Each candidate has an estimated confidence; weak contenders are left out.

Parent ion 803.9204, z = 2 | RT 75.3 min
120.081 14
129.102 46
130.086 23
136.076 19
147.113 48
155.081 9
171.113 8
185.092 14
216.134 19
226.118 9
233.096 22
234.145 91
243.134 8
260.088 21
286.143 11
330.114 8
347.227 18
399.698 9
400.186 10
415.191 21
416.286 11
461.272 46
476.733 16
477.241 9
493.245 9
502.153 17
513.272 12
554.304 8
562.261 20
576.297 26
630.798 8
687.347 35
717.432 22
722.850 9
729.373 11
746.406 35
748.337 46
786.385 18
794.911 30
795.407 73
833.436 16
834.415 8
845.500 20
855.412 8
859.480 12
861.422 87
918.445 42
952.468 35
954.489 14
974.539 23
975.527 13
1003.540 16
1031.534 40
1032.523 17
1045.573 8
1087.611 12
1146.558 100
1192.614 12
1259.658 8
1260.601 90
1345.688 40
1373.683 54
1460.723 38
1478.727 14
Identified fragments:
| m/z | ion |
|---|---|
| 147.113 | y1 +K |
| 234.145 | y2 +S |
| 347.227 | y3 +L |
| 461.272 | y4 +N |
| 576.297 | y5 +D |
| 746.406 | y7 +GL |
| 859.480 | y8 +L |
| 1045.573 | y9 +W |
| 415.191 | b3 +REE |
| 562.261 | b4 +F |
| 748.337 | b5 +W |
| 861.422 | b6 +L |
| 918.445 | b7 +G |
| 1031.534 | b8 +L |
| 1146.558 | b9 +D |
| 1260.601 | b10 +N |
| 630.798 | b10++ |
| 1373.683 | b11 +L |
| 687.347 | b11++ |
| 1460.723 | b12 +S |
| 129.102 | y1-H2O |
| 130.086 | y1-NH3 |
| 216.134 | y2-H2O |
| 729.373 | y7-NH3 |
| 1003.540 | a8 |
| 1345.688 | a11 |
| 794.911 | parent-H2O++ |
| 795.407 | parent-NH3++ |
| 171.113 | int LG |
| 120.081 | immonium F |
Hits: {"REEFWLGLDNLSK": "very likely"}
Modified residues: none
Calculated mass: 1605.8151 Da
Precursor mass error: +6.9 ppm
Matched intensity: 71%
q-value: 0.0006
Observed mass: 1605.826 Da
Order not fixed by the main ion series: R1-E3
Another precursor seems to contribute: EMSGDLEQGMLAVVK (2+), giving y4 416.286, y7 717.432, y9 974.539, y10 1087.611, y12 1259.658

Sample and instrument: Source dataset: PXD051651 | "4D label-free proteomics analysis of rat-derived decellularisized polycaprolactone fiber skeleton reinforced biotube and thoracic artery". The sample under study is from Rattus norvegicus. Experimental condition: material: decellularized polycaprolactone fiber reinforced biotube. The peptides result from digestion with trypsin. Instrument and fragmentation method: Orbitrap Fusion, HCD.